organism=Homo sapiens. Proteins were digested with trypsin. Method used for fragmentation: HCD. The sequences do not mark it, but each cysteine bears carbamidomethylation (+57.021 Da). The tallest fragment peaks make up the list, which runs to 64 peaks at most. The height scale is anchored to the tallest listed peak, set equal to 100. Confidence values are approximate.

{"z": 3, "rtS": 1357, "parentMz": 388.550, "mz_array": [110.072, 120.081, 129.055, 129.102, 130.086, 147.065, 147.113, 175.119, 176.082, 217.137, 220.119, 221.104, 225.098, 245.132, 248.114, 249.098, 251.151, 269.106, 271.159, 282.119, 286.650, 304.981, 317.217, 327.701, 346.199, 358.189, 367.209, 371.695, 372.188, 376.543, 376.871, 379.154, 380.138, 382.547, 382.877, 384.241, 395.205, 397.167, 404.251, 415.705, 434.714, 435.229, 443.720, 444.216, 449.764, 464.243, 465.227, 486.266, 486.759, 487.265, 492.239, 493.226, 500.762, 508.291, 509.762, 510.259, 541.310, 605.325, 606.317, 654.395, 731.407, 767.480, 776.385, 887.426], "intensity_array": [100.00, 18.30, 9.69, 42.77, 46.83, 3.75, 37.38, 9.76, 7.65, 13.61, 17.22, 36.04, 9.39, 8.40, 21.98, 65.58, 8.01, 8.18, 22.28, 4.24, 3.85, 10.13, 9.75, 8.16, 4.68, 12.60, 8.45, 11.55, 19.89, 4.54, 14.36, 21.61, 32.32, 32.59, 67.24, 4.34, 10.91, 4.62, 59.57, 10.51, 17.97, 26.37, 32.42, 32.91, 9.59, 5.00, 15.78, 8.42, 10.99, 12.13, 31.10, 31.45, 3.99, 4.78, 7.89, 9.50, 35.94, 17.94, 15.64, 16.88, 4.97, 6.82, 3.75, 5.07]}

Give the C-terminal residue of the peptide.
That is lysine (K).

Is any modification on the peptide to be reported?
No, there is none to report.

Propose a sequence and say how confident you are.
QHMLIHSGIK, 99%

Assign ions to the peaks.
m/z 147.113: y1+
m/z 317.217: y3+
m/z 404.251: y4+
m/z 541.310: y5+
m/z 271.159: y5++
m/z 654.395: y6+
m/z 327.701: y6++
m/z 767.480: y7+
m/z 384.241: y7++
m/z 449.764: y8++
m/z 397.167: b3+
m/z 129.102: y1-H2O+
m/z 130.086: y1-NH3+
m/z 248.114: b2-H2O+
m/z 249.098: b2-NH3+
m/z 379.154: b3-H2O+
m/z 380.138: b3-NH3+
m/z 492.239: b4-H2O+
m/z 493.226: b4-NH3+
m/z 605.325: b5-H2O+
m/z 371.695: b6-H2O++
m/z 372.188: b6-NH3++
m/z 415.705: b7-NH3++
m/z 887.426: b8-NH3+
m/z 443.720: b8-H2O++
m/z 444.216: b8-NH3++
m/z 382.547: precursor-H2O+++
m/z 382.877: precursor-NH3+++
m/z 217.137: int ML-CO
m/z 225.098: int HS
m/z 245.132: int ML
m/z 251.151: int IH
m/z 269.106: int HM
m/z 282.119: int HSG
m/z 395.205: int IHSG
m/z 110.072: immonium H

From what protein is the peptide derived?
Zinc finger and BTB domain-containing protein 44 (ZBTB44, Q8NCP5), residues 416 to 425.

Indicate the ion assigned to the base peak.
The identity of the m/z 110.072 peak is immonium H: the immonium ion of histidine.

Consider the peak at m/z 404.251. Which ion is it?
Ion: y4+. m/z: 404.251. Corresponds to the last 4 residues (SGIK), charge 1+.

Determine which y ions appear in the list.
y1, y3, y4, y5, y6, y7 and y8.